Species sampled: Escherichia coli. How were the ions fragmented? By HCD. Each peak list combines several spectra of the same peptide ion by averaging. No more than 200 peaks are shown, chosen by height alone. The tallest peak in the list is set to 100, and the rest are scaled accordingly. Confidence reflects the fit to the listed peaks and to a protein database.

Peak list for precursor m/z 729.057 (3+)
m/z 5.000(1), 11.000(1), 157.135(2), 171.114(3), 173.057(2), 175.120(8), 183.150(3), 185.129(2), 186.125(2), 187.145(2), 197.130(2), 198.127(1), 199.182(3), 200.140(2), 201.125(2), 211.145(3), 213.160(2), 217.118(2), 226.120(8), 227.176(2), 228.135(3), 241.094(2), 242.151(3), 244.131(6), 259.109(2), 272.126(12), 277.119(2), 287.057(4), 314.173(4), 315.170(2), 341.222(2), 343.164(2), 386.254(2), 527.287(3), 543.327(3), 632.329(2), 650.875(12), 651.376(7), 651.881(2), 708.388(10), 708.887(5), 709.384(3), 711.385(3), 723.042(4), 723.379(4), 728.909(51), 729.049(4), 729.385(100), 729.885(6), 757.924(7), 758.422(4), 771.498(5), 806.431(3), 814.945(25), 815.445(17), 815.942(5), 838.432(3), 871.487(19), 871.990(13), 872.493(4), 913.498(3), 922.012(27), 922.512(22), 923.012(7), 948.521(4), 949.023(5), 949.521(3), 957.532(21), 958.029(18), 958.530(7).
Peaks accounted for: 175.120: y1, 771.498: y6, 386.254: y6(2+), 650.875: y11(2+), 708.388: y12(2+), 757.924: y13(2+), 814.945: y14(2+), 871.487: y15(2+), 922.012: y16(2+), 957.532: y17(2+), 173.057: b2, 272.126: b3, 343.164: b4, 806.431: y14-17(2+), 913.498: y16-17(2+), 948.521: y17-18(2+), 949.023: y17-17(2+), 244.131: a3, 315.170: a4, 157.135: int AL-28, 171.114: int VA, 185.129: int AL, 200.140: int KA, 228.135: int LN, 651.376: y11(2+) iso1, 651.881: y11(2+) iso2, 708.887: y12(2+) iso1, 709.384: y12(2+) iso2, 758.422: y13(2+) iso1, 815.445: y14(2+) iso1, 815.942: y14(2+) iso2, 871.990: y15(2+) iso1, 872.493: y15(2+) iso2, 922.512: y16(2+) iso1, 923.012: y16(2+) iso2, 949.521: y17-17(2+) iso1, 958.029: y17(2+) iso1, 958.530: y17(2+) iso2
Matches:
- GDVATLNVDALTEDQKALRR - 99%
Elemental formula: C91H157N29O33 | Monoisotopic mass: 2184.1499 Da | Cleavages seen: 10 of 19 | Order not shown by the fragments: G1-D2, A10-D14, Q15-R19